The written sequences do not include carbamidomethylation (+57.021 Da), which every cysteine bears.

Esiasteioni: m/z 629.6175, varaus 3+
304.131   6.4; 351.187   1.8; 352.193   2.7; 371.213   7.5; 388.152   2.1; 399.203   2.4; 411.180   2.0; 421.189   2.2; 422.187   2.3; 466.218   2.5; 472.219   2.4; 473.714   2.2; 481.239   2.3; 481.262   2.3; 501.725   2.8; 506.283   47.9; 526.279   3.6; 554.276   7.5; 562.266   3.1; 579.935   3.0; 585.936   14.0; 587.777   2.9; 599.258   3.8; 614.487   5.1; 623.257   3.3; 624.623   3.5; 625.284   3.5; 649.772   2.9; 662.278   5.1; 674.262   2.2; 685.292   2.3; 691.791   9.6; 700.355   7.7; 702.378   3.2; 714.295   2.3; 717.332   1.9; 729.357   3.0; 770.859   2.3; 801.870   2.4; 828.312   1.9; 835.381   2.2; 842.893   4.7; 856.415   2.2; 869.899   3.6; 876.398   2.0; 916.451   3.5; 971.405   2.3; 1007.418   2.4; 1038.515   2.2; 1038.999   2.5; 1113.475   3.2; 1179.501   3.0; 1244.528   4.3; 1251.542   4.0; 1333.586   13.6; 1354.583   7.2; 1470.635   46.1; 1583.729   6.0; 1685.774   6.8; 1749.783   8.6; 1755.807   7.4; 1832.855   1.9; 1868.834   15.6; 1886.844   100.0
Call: MATLHCQESEGHPRPH, 99%
Formula: C77H119N27O25S2
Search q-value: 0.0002
Precursor neutral mass: 1885.831 Da
Termini: one end was not made by the enzyme
Residues whose order the peaks leave open: Q7-E8, S9-E10, P13-H16
Peak annotations: 1886.844 is prec, 506.283 is y4, 1470.635 is y12, 585.936 is y15+++, 1333.586 is y11, 700.355 is y6, 554.276 is b5, 1755.807 is y15, 304.131 is b3, 1583.729 is y13, 842.893 is y14++, 1244.528 is b11, 869.899 is y15-NH3++, 526.279 is a5, 916.451 is y8, 399.203 is b4-H2O, 714.295 is b6, 971.405 is b8, 411.180 is internal LHC

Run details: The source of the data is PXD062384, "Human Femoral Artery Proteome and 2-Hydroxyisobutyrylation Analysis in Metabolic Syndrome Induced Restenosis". The sample comes from Homo sapiens. The proteins underwent trypsin digestion. Instrument: timsTOF Pro. Multiply charged fragments may be listed at their singly charged m/z, since the data were charge-deconvoluted.